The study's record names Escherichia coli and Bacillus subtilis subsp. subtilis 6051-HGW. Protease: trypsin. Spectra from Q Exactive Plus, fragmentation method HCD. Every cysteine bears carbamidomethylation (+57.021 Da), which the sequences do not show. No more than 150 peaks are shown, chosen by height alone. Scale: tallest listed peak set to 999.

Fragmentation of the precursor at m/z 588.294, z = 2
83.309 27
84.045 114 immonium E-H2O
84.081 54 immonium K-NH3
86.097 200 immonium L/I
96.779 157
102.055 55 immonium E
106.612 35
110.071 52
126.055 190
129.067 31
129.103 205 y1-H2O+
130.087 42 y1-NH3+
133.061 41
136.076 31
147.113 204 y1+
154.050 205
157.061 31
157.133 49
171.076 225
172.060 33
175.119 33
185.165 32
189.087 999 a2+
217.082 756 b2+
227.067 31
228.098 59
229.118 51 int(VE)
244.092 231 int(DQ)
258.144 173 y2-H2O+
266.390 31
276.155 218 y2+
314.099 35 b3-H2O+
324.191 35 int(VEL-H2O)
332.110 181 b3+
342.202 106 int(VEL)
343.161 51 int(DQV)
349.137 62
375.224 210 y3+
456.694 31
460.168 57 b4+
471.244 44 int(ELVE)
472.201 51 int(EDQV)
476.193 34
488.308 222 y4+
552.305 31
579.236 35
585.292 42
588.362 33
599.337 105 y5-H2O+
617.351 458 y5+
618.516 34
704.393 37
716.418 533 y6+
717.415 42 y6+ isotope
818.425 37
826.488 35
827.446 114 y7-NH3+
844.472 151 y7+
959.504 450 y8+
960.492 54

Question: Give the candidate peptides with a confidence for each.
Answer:
1) SEDQVELVEK (0.99)

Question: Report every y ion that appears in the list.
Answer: y1, y2, y3, y4, y5, y6, y7 and y8.

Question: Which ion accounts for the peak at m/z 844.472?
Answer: That peak, m/z 844.472, is y7+: the last 7 residues (QVELVEK), charge 1+.

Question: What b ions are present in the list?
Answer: b2, b3 and b4.

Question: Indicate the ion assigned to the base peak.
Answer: m/z 189.087 = a2+; the first 2 residues (SE), charge 1+, minus CO.